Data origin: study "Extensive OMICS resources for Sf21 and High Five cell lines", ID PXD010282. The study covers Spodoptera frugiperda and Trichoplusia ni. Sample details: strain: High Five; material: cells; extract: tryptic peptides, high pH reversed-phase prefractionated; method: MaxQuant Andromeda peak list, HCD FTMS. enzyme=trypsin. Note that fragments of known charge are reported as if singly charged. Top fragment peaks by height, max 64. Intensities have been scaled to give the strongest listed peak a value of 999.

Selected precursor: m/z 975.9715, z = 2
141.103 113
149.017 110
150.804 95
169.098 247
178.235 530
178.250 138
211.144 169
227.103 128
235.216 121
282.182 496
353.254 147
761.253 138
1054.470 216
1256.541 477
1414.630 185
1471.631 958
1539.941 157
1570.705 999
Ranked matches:
1. APLVVGSAAMAFSEVC(+57.02)GER | highly likely, 90%
Modifications: carbamidomethylation on C16
Molecular formula: C83H135N23O27S2
Monoisotopic mass: 1949.9339 Da
Precursor mass error: -2.8 ppm
Bond coverage: 6 of 18
Neutral mass: 1949.928 Da
Ion assignments:
141.103 113 a2
149.017 110 n/a
150.804 95 n/a
169.098 247 b2
178.235 530 n/a
178.250 138 n/a
211.144 169 int. PL
227.103 128 n/a
235.216 121 n/a
282.182 496 b3
353.254 147 n/a
761.253 138 n/a
1054.470 216 y9
1256.541 477 y11
1414.630 185 n/a
1471.631 958 y14
1539.941 157 n/a
1570.705 999 y15